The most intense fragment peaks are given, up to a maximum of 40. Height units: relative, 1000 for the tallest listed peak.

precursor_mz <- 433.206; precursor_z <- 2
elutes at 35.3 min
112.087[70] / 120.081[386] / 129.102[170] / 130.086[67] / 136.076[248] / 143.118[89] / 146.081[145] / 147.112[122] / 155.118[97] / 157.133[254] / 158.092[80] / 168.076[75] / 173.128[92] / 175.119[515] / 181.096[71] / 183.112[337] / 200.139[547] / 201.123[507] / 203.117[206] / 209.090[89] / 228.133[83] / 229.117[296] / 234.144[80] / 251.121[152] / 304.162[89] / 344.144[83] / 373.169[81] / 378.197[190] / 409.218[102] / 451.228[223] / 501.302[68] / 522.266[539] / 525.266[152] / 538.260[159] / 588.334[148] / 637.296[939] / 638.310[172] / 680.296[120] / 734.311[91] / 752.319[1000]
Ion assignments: 175.12 is y1 +R, 304.16 is y2 +E, 451.23 is y3 +F, 522.27 is y4 +A, 637.30 is y5 +D, 752.32 is y6 +D, 229.12 is b2 +LD, 344.14 is b3 +D, 158.09 is y1-NH3, 734.31 is y6-H2O, 201.12 is a2, 112.09 is imm(R-NH3), 120.08 is imm(F)
Peptide: LDDAFER
Match confidence: 0.99
Modified residues: none
Formula: C37H56N10O14
Calculated monoisotopic mass: 864.3977 Da
Matched intensity: 54%
Bonds covered: 6 of 6
From protein: Ubiquitin carboxyl-terminal hydrolase (AXG93_2381s1230, A0A176VP45)
Location: 348-354
Taxon: Marchantia polymorpha
Neutral mass: 864.397 Da

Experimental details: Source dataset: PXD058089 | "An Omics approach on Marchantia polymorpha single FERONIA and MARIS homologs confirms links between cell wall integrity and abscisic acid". Sample organism: Marchantia polymorpha. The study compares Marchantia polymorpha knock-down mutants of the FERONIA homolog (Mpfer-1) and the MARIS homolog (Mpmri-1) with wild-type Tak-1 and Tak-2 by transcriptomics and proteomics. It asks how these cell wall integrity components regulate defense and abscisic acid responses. Sample conditions: run type: fraction series; material: thallus with rhizoids; pooled conditions: Tak-1, Tak-2, Mpfer-1, Mpmri-1; extract: strong cation exchange fractionation; fraction: SCX fraction 5. Digestion enzyme: trypsin. The spectra come from Q Exactive Plus, and fragmentation was by HCD.